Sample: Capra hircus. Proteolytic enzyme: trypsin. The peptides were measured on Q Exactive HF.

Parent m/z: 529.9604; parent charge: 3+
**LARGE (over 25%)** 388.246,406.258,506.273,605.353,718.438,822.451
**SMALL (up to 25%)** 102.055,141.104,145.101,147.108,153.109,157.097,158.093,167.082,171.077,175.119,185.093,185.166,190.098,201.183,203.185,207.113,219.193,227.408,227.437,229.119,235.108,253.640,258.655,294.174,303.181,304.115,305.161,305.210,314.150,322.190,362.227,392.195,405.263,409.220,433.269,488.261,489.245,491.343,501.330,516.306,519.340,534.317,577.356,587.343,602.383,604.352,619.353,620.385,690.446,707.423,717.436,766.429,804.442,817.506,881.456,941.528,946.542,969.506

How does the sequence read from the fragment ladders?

Neutral mass 1586.859 Da (precursor m/z 529.9604, 3+).

We read the y series from the C-terminus, starting from water plus a proton (19.018):
y1 175.119: +156.101 = R
y2 322.190: +147.071 = F
y3 409.220: +87.030 = S
y4 506.273: +97.053 = P
y5 619.353: +113.080 = L/I
y6 766.429: +147.076 = F
y7 881.456: +115.027 = D
Subtract the last y ion from the whole peptide (MH+): 706.41 = an open gap

b-ion ladder, read starting at the N-terminus, from a single proton (1.007):
b1 406.258: +405.251 = T with the terminal +304.21
b2 519.340: +113.082 = L/I
b3 620.385: +101.045 = T
b4 707.423: +87.038 = S
b5 822.451: +115.028 = D
b6 969.506: +147.055 = F

Calculated mass 1586.861 Da; matched peptide [iTRAQ8plex]-TITSDFIPSFR. The ladders do not distinguish L from I.

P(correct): 99%
Fragment assignments: y4 506.273; b5 822.451; b1 406.258; y1 175.119; b2 519.340; y3 409.220; y4-NH3 489.245; y6 766.429; y2-NH3 305.161; internal SF 235.108; internal SF-CO 207.113; y5 619.353; y4++ 253.640; y1-NH3 158.093; internal PS 185.093; b3 620.385; b2-H2O 501.330; y4-H2O 488.261; a2 491.343; whole tag 305.210; y3-NH3 392.195; y7 881.456; b6 969.506; internal TSD 304.115; internal PS-CO 157.097; b5-H2O 804.442; b3-H2O 602.383; y2 322.190; internal PS-H2O 167.082; a6 941.528; b4 707.423